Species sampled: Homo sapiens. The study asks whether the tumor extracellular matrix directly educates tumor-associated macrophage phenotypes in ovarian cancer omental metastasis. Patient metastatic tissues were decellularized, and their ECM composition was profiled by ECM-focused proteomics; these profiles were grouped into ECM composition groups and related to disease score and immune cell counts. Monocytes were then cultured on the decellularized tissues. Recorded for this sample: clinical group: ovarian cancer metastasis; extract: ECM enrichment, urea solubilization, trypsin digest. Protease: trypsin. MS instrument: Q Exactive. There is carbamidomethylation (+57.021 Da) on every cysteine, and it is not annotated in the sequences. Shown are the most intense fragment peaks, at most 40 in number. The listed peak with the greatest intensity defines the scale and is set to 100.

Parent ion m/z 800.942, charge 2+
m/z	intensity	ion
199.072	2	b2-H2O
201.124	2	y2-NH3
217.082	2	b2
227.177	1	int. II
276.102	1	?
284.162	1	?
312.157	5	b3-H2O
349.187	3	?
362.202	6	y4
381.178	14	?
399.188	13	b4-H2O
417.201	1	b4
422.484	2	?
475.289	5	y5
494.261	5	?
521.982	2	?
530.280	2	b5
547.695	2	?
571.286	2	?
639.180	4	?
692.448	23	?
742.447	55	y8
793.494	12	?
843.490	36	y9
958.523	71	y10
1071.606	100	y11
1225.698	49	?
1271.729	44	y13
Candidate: ESISIIDTPGILSGAK
Confidence: near certain, 99%
Other contenders: n/a
Elemental formula: C70H121N17O25
Calculated mass: 1599.8720 Da
Explained intensity: 74%
Bonds covered: 9 of 15
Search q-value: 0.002
Cleavage: one end was not made by the enzyme